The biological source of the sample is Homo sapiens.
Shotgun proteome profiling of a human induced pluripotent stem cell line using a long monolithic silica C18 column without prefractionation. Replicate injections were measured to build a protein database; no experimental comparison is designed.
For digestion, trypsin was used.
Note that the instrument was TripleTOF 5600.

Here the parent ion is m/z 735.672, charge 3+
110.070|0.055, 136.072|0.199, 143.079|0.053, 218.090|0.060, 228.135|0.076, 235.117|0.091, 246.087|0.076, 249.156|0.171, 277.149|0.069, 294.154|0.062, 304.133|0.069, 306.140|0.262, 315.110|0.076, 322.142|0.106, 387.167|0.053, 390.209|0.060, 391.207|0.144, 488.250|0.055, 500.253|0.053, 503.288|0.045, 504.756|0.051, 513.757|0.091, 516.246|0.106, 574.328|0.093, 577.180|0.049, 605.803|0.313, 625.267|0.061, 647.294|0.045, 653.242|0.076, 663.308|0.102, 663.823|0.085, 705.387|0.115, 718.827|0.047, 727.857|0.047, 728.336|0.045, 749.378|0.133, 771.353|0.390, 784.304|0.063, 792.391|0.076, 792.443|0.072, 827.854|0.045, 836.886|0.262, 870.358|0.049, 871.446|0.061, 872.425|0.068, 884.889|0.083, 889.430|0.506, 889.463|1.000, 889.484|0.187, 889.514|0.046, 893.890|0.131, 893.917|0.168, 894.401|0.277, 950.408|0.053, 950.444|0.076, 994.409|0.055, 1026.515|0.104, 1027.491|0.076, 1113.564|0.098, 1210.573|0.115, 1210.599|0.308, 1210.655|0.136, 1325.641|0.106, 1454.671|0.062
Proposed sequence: AAYLNMSEDPSHPSMALNTR
Probability: 0.99
Alternative assignments: none found
Calculated mass: 2203.9990 Da; Explained intensity: 56%; Bonds covered: 15 of 19; From protein: Chromodomain-helicase-DNA-binding protein 4 (CHD4, Q14839); Neutral mass: 2203.994 Da; Residues the ladder does not order: S14-M15, N18-R20
Peaks accounted for: 110.070 [imm(H)], 143.079 [b2+], 228.135 [LN internal], 235.117 [HP internal], 306.140 [b3+], 387.167 [PSMA internal], 390.209 [y3+], 500.253 [PSMAL internal], 503.288 [y4+], 504.756 [y9-H2O++], 513.757 [y9++], 516.246 [b5-NH3+], 574.328 [y5+], 605.803 [y11++], 647.294 [b6-NH3+], 663.308 [y12++], 718.827 [y13-H2O++], 771.353 [y14++], 792.391 [y7+], 827.854 [y15-H2O++], 836.886 [y15++], 871.446 [y8-H2O+], 872.425 [y8-NH3+], 884.889 [y16-H2O++], 889.463 [y8+], 893.890 [y16++], 950.444 [y17++], 1026.515 [y9+], 1113.564 [y10+], 1210.599 [y11+], 1325.641 [y12+], 1454.671 [y13+]